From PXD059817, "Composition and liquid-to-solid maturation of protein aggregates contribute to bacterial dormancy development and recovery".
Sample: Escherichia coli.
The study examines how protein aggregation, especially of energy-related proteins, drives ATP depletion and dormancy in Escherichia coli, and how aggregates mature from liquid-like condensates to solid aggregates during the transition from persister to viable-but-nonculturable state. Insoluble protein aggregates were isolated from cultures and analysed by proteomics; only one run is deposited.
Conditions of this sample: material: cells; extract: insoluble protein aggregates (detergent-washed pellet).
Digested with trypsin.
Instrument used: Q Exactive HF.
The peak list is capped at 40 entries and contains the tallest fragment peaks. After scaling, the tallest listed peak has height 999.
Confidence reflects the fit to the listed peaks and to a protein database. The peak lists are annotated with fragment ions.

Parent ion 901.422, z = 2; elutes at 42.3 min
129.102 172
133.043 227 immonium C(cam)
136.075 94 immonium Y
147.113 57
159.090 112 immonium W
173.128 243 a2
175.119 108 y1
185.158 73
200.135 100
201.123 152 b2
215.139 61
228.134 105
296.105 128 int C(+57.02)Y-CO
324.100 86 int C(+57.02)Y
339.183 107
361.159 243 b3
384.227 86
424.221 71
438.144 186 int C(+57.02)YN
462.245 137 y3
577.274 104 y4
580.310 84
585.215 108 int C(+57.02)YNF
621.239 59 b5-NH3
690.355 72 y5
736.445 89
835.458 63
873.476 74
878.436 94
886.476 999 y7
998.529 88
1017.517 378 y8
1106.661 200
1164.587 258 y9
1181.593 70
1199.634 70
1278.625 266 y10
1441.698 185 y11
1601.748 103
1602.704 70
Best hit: TVC(+57.02)YNFMPVLDWTR
Certainty: firm, 99%
Other contenders: none in contention
Formula: C82H120N20O22S2; Share of listed intensity explained: 69%; Bonds covered: 10 of 13; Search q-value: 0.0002; Taxon: Escherichia coli; Order not shown by the fragments: T1-V2, P8-V9, W12-T13